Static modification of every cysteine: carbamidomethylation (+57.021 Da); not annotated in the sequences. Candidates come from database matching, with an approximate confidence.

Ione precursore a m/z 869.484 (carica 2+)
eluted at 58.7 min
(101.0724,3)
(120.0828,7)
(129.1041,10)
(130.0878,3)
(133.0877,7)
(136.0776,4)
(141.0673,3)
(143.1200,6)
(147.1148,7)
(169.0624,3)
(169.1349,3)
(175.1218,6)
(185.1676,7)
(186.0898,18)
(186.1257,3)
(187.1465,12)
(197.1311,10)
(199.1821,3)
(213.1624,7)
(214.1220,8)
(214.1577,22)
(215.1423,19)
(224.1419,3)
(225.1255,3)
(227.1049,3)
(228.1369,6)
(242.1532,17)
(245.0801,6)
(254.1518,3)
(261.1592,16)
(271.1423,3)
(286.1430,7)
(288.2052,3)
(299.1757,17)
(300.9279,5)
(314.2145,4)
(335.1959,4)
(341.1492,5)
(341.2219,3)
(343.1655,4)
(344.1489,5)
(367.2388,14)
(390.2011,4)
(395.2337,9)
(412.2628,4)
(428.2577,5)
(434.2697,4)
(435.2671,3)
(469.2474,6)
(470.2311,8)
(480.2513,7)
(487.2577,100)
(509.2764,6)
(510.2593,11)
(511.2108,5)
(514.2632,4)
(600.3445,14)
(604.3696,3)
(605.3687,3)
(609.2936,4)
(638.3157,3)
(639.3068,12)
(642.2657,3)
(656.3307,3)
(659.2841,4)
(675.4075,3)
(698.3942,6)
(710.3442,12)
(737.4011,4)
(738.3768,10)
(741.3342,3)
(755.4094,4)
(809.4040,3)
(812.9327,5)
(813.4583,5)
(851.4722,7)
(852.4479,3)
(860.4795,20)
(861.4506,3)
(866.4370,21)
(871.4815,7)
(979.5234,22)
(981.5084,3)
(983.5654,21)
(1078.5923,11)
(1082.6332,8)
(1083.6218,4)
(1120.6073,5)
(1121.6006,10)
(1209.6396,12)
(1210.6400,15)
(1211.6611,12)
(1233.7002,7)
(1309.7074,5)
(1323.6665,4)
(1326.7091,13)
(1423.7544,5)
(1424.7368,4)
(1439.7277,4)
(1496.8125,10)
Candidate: QLGIDEVIGNVLPENK
Match probability: 99%
Modifications: none
Formula: C76H128N20O26
Calculated mass: 1736.9309 Da
Bonds covered: 11 of 15
From protein: Heavy metal translocating P-type ATPase (RAK27_07840, A0AAW9JYJ9)
Measured neutral mass: 1736.953 Da
Interpreted peaks: 147.1148 y1, 261.1592 y2, 390.2011 y3, 487.2577 y4, 600.3445 y5, 813.4583 y7, 983.5654 y9, 1082.6332 y10, 1326.7091 y12, 1496.8125 y14, 242.1532 b2, 299.1757 b3, 412.2628 b4, 656.3307 b6, 755.4094 b7, 129.1041 y1-H2O, 130.0878 y1-NH3, 469.2474 y4-H2O, 470.2311 y4-NH3, 224.1419 b2-H2O, 225.1255 b2-NH3, 395.2337 b4-NH3, 509.2764 b5-H2O, 510.2593 b5-NH3, 639.3068 b6-NH3, 738.3768 b7-NH3, 1120.6073 b11-H2O, 1121.6006 b11-NH3, 1233.7002 b12-H2O, 101.0724 a1, 214.1577 a2, 860.4795 precursor-H2O^2+, 185.1676 int. VI-CO, 186.1257 int. NV-CO, 213.1624 int. VI, 214.1220 int. NV, 227.1049 int. PE, 245.0801 int. DE, 271.1423 int. GNV, 286.1430 int. GID, 341.1492 int. PEN, 344.1489 int. DEV
Probable co-eluting peptide: TLVNVSDSMIAGIVTSK/2 at m/z 867.98, with 215.1423 b2, 314.2145 b3, 335.1959 y3, 428.2577 b4, 434.2697 y4

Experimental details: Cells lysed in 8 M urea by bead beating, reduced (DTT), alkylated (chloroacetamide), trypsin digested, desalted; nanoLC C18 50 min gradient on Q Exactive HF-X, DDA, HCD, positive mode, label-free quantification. Recorded for this sample: material: bacterial cells; medium: meat simulation medium; time: exponential growth phase. Proteolysis: trypsin. Run on Q Exactive HF-X, fragmented with HCD.